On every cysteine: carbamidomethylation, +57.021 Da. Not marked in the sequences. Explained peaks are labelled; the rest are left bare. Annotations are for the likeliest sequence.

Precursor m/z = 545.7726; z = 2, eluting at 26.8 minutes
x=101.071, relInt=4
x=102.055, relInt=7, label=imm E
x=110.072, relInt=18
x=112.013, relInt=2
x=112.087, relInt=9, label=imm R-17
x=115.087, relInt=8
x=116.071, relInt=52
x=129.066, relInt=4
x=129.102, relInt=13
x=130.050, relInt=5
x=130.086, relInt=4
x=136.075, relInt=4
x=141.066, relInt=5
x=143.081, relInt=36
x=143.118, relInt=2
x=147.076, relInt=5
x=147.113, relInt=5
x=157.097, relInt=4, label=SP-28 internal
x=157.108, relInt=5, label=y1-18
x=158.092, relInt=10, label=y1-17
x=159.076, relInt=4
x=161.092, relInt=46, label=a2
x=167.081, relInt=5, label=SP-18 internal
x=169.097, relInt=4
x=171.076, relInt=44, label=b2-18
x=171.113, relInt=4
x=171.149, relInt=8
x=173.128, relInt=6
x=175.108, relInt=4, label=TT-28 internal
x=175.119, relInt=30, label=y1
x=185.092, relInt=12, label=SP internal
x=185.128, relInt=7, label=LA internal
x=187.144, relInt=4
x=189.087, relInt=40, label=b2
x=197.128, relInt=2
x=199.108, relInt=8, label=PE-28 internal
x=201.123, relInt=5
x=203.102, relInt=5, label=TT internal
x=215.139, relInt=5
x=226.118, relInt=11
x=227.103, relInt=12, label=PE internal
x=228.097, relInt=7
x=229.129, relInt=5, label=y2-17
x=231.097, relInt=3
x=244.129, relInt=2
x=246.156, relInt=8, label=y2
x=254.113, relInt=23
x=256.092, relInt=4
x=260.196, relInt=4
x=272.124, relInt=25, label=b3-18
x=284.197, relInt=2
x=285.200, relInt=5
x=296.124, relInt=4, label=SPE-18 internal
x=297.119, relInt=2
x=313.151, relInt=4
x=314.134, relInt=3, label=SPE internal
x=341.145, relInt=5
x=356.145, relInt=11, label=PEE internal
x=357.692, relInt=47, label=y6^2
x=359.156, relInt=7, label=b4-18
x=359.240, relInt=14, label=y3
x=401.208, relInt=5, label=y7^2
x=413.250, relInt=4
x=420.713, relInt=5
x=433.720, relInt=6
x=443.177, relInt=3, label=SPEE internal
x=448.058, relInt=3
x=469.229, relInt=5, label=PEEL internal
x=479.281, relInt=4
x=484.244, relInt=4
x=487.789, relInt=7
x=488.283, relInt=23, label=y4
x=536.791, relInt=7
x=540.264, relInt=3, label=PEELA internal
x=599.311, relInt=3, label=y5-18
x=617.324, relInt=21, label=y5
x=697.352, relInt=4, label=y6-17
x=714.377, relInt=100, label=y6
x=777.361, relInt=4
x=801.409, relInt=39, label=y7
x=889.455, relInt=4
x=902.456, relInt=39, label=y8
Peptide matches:
1. STTSPEELAR: very high, 99%
Formula: C44H75N13O19
Precursor error: +0.4 ppm
Matched intensity: 65%
Bonds covered: 8 of 9
Precursor neutral mass: 1089.531 Da

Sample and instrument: The sample analysed here came from Synechococcus elongatus PCC 7942 = FACHB-805. Experimental condition: strain: PCC 7942; material: isolated thylakoid membranes; genotype: wild type; medium: BG11; treatment: growth light (40 µmol photons m-2 s-1); time: 14 days. The protein sample was treated with trypsin for digestion. Measurements were performed with Q Exactive as the instrument.